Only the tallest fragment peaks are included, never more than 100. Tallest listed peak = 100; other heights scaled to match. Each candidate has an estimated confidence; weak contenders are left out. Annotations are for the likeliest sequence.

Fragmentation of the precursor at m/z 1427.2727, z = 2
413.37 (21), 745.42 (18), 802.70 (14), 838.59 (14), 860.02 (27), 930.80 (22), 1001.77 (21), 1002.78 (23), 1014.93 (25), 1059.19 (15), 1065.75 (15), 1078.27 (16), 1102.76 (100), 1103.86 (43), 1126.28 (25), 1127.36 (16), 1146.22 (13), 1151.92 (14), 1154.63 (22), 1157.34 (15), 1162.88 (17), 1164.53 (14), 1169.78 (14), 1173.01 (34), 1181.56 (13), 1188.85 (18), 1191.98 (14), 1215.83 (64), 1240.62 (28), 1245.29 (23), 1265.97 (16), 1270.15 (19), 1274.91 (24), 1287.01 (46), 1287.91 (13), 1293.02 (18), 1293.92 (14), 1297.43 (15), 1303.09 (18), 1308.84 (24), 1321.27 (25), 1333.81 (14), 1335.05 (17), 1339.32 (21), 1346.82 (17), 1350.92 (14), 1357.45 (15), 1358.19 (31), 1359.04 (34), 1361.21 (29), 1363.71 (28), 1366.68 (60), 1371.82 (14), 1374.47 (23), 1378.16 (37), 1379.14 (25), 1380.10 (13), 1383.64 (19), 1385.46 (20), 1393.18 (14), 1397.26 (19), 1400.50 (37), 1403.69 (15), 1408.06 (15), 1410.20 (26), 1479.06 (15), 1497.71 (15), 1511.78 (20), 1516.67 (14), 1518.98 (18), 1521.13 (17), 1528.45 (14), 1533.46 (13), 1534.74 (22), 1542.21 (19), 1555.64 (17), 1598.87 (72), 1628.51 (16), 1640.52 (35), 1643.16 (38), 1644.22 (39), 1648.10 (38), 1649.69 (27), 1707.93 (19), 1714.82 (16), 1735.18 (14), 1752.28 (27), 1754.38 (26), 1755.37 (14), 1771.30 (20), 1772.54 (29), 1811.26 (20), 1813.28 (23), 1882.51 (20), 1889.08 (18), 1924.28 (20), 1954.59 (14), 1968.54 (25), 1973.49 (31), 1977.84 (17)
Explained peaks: 745.42 = y7, 802.70 = y8, 930.80 = y10, 1001.77 = y11, 1102.76 = y12, 1215.83 = y13, 1287.01 = y14, 1358.19 = y15, 1542.21 = y17, 1643.16 = y18, 1771.30 = y19, 1752.28 = b18, 1924.28 = b20, 1065.75 = b11-H2O, 1408.06 = b14-H2O, 1479.06 = b15-H2O, 1735.18 = b18-NH3, 1103.86 = y12 M+1, 1287.91 = y14 M+1, 1644.22 = y18 M+1
Putative peptide: ILESQGEAAAIQTLAAAITAAGGAEAVSLR [probable]
Modified residues: none
Chemical formula: C122H209N35O43
Calculated mass: 2852.5244 Da
Explained intensity: 26%
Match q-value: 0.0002
Precursor neutral mass: 2852.531 Da
Order not shown by the fragments: I1-I11, L14-A15, A21-G22, A24-R30

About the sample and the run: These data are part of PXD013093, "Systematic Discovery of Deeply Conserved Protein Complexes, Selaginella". Taxon: Selaginella moellendorffii. The sample: run type: fraction series; material: green tissue; extract: native protein extract, size exclusion chromatography; fraction: SEC fraction 05. Protease for the digest: trypsin. Instrument | Orbitrap Fusion Lumos. Fragments were measured at unit resolution, so match them within 0.5 m/z.